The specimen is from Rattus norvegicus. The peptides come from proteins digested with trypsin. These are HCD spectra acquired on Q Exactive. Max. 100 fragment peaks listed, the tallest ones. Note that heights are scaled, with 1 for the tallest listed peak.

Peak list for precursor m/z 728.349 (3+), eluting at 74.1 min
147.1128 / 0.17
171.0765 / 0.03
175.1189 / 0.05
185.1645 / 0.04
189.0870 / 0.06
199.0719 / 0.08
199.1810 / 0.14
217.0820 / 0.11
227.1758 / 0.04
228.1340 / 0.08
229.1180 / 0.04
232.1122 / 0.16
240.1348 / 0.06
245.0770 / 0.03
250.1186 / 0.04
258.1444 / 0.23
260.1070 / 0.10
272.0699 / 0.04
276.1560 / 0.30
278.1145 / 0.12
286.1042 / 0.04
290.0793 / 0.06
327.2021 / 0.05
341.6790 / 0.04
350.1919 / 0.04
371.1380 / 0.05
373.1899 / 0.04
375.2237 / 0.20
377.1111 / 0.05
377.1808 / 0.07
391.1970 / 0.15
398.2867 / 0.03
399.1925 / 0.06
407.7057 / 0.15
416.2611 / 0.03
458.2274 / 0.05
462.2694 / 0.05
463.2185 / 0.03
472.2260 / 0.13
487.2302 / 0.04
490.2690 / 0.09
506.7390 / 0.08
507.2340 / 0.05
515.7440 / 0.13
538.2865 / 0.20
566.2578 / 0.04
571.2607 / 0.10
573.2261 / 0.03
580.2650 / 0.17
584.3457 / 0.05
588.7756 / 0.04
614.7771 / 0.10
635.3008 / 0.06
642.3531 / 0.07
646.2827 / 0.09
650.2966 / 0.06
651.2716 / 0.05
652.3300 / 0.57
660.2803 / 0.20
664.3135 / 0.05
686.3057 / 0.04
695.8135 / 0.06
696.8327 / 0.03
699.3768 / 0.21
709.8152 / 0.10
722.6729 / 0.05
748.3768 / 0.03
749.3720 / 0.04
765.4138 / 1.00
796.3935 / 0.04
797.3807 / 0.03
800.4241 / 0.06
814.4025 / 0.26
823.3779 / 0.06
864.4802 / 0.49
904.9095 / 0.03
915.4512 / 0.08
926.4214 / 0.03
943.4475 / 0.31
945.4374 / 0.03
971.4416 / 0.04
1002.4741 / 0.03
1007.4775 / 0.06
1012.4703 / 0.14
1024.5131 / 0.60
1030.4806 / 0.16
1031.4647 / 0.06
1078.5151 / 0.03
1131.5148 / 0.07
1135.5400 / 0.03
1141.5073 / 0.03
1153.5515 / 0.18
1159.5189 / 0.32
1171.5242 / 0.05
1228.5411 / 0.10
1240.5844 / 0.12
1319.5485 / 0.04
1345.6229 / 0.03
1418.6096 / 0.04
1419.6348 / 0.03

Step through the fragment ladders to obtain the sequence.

The precursor, m/z 728.349 with charge state 3+, has neutral mass 2182.025 Da.

With water plus a proton (19.018) as the starting point, the y ladder from the C-terminus reads:
y1 147.1128: +128.0950 = K
y2 276.1560: +129.0432 = E
y3 375.2237: +99.0677 = V
y4 538.2865: +163.0628 = Y
y5 652.3300: +114.0435 = N
y6 765.4138: +113.0838 = L/I
y7 864.4802: +99.0664 = V
y8 1024.5131: +160.0329 = C(+57.02)
y9 1153.5515: +129.0384 = E
y10 1240.5844: +87.0329 = S
Beyond the last y ion, up to the whole peptide (MH+): 942.45 = residues not identified by this step

Starting from a proton (1.007), the b series reads from the N-terminus:
b 398.2867: +397.2794 = residues not identified by this step
b 584.3457: +186.0590 = a gap (could be A + D, or E + G, in either order)
b 699.3768: +115.0311 = D
b 814.4025: +115.0257 = D
b 943.4475: +129.0450 = E
b 1030.4806: +87.0331 = S
b 1159.5189: +129.0383 = E
b 1319.5485: +160.0296 = C(+57.02)
b 1418.6096: +99.0611 = V

So far the sequence reads <gap 397.2794><gap 186.0590>DDESEC(cam)VLNYVEK, with masses in place of the unread parts. Each L may be isoleucine.

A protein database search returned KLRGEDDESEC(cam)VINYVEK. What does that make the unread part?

Gap 397.2794 -> KLR (397.280)
Gap 186.0590 -> GE (186.064)
The whole peptide comes to 2182.021 Da, against 2182.025 measured.

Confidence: secure, 99%
Assigned peaks:
147.1128 y1
189.0870 internal-ES-CO
199.0719 internal-ES-H2O
217.0820 internal-ES
228.1340 internal-IN
229.1180 internal-VE
232.1122 internal-C(cam)V-CO
245.0770 internal-ED
250.1186 internal-NY-CO
258.1444 y2-H2O
260.1070 internal-C(cam)V
272.0699 internal-EC(cam)-H2O
276.1560 y2
278.1145 internal-NY
290.0793 internal-EC(cam)
327.2021 internal-VIN
341.6790 b6-NH3^2
350.1919 b6^2
373.1899 internal-C(cam)VI
375.2237 y3
377.1111 internal-SEC(cam)
377.1808 internal-NYV
391.1970 internal-INY
398.2867 b3
399.1925 b7-NH3^2
407.7057 b7^2
463.2185 b8-H2O^2
472.2260 b8^2
487.2302 internal-C(cam)VIN
490.2690 internal-VINY
506.7390 b9-H2O^2
507.2340 b9-NH3^2
515.7440 b9^2
538.2865 y4
571.2607 b10-H2O^2
580.2650 b10^2
584.3457 b5
635.3008 y5-NH3
651.2716 b11-H2O^2
652.3300 y5
660.2803 b11^2
699.3768 b6
709.8152 b12^2
722.6729 precursor-NH3^3
765.4138 y6
796.3935 b7-H2O
797.3807 b7-NH3
814.4025 b7
823.3779 b14^2
864.4802 y7
904.9095 b15^2
915.4512 a8
926.4214 b8-NH3
943.4475 b8
945.4374 b16-H2O^2
1007.4775 y8-NH3
1012.4703 b9-H2O
1024.5131 y8
1030.4806 b9
1135.5400 y9-H2O
1141.5073 b10-H2O
1153.5515 y9
1159.5189 b10
1240.5844 y10
1319.5485 b11
1418.6096 b12